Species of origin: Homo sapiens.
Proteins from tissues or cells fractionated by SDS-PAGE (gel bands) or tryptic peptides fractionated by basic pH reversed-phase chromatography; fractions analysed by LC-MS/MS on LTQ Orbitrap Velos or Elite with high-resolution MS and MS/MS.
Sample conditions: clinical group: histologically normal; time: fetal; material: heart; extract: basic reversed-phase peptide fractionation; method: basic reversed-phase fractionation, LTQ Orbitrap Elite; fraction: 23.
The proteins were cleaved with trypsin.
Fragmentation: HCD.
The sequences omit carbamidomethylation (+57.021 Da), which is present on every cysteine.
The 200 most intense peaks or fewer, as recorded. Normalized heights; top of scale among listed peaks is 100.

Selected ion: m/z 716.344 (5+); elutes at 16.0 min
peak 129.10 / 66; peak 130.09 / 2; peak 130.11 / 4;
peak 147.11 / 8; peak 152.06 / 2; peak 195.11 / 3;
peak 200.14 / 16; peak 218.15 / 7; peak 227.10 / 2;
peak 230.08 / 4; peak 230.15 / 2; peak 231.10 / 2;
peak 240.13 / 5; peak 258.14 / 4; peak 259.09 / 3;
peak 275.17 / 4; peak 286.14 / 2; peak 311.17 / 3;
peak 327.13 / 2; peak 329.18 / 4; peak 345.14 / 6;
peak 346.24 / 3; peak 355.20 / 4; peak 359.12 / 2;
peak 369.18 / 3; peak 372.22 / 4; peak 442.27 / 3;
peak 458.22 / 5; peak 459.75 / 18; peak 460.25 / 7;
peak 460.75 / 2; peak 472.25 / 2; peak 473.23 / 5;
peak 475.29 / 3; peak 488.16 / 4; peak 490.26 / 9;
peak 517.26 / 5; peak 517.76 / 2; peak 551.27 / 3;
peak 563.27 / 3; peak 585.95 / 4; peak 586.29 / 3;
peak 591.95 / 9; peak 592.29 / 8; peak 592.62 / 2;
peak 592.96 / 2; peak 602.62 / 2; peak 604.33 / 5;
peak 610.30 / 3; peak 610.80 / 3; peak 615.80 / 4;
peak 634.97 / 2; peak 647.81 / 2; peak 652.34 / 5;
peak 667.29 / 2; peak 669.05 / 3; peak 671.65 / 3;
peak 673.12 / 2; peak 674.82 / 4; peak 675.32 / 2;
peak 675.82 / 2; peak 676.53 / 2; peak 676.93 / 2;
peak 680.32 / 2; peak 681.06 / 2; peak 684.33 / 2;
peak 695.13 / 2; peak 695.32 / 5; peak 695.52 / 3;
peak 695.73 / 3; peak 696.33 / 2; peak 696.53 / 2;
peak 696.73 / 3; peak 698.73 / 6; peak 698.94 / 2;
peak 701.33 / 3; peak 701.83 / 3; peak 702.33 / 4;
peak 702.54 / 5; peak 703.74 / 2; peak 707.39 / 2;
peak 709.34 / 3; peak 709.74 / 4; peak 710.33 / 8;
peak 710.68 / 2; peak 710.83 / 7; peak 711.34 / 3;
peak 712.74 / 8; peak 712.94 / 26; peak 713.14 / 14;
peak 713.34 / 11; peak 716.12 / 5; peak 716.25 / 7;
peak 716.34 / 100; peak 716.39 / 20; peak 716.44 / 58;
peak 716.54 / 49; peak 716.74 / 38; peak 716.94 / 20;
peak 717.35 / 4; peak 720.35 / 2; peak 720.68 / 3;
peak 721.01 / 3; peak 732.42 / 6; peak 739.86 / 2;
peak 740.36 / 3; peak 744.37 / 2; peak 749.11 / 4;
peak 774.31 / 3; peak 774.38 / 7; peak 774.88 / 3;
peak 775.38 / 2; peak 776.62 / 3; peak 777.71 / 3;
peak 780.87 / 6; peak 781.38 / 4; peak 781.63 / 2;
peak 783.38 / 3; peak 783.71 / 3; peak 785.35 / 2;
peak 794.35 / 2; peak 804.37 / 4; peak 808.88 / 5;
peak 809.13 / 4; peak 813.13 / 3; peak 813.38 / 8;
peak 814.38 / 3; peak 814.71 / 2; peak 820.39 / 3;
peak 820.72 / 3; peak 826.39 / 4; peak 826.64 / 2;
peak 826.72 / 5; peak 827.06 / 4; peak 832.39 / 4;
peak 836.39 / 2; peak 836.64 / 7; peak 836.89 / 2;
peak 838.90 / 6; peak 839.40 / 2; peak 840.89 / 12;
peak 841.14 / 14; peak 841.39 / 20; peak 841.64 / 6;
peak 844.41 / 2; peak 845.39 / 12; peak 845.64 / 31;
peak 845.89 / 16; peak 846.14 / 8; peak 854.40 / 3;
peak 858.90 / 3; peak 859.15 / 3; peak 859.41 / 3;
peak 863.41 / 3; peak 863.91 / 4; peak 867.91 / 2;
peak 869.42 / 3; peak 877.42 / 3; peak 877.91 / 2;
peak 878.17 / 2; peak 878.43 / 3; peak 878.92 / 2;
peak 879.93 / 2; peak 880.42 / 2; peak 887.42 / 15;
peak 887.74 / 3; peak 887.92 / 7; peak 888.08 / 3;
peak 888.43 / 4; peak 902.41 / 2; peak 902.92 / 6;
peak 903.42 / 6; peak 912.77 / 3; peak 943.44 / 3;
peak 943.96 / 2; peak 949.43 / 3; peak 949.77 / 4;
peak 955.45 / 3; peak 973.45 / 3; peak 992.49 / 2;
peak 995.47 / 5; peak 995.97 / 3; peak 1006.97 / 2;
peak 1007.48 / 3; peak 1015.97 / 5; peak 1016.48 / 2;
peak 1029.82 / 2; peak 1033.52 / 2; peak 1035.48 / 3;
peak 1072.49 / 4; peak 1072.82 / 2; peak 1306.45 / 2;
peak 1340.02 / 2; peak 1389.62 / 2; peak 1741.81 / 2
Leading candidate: AKEEEKEEKEETKSEPEKAEGEDGEKEEKAK [secure, 99%]
Monoisotopic mass: 3576.6803 Da
Backbone bonds with an ion: 24 of 30
Protein match: Ryanodine receptor 2 (RYR2, Q92736)
Position in protein: 4424-4454
Taxon: Homo sapiens
Observed mass: 3576.684 Da
Order taken from the database: A1-K2, E5-E7, T12-K13, G21-E22, G24-E25
Marked peaks:
m/z 129.10: y1-H2O
m/z 130.09: y1-NH3
m/z 130.11: y1-H2O+i
m/z 147.11: y1
m/z 200.14: b2
m/z 218.15: y2
m/z 311.17: b3-H2O
m/z 329.18: b3
m/z 346.24: y3
m/z 355.20: PEK internal
m/z 359.12: GEDG internal
m/z 458.22: b4
m/z 459.75: y8²⁺
m/z 460.25: y8²⁺+i
m/z 460.75: y8²⁺+2i
m/z 475.29: y4
m/z 517.26: y9²⁺
m/z 517.76: y9²⁺+i
m/z 551.27: b9²⁺
m/z 591.95: y16³⁺
m/z 592.29: y16³⁺+i
m/z 592.62: y16³⁺+2i
m/z 592.96: y16³⁺+3i
m/z 604.33: y5
m/z 610.30: y11²⁺
m/z 610.80: y11²⁺+i
m/z 615.80: b10²⁺
m/z 634.97: y17³⁺
m/z 674.82: y12²⁺
m/z 675.32: y12²⁺+i
m/z 675.82: y12²⁺+2i
m/z 680.32: b11²⁺
m/z 701.33: y13-H2O²⁺
m/z 710.33: y13²⁺
m/z 710.83: y13²⁺+i
m/z 711.34: y13²⁺+2i
m/z 712.74: precursor-H2O⁵⁺
m/z 712.94: precursor-NH3⁵⁺
m/z 713.14: precursor-NH3⁵⁺+i
m/z 713.34: precursor-NH3⁵⁺+2i
m/z 716.34: precursor⁵⁺
m/z 716.54: precursor⁵⁺+i
m/z 716.74: precursor⁵⁺+2i
m/z 716.94: precursor⁵⁺+3i
m/z 720.35: b18³⁺
m/z 720.68: b18³⁺+i
m/z 721.01: b18³⁺+2i
m/z 732.42: y6
m/z 740.36: y20³⁺
m/z 774.38: y14²⁺
m/z 774.88: y14²⁺+i
m/z 775.38: y14²⁺+2i
m/z 783.38: y21³⁺
m/z 783.71: y21³⁺+i
m/z 826.39: y22³⁺
m/z 838.90: y15²⁺
m/z 839.40: y15²⁺+i
m/z 844.41: b7
m/z 878.43: y16-H2O²⁺
m/z 878.92: y16-H2O²⁺+i
m/z 887.42: y16²⁺
m/z 887.92: y16²⁺+i
m/z 888.43: y16²⁺+2i
m/z 902.92: b15²⁺
m/z 903.42: b15²⁺+i
m/z 943.44: y17-NH3²⁺
m/z 949.43: b25³⁺
m/z 949.77: b25³⁺+i
m/z 973.45: b8
m/z 995.47: y18²⁺
m/z 995.97: y18²⁺+i
m/z 1006.97: b17-H2O²⁺
m/z 1015.97: b17²⁺
m/z 1016.48: b17²⁺+i
m/z 1033.52: y9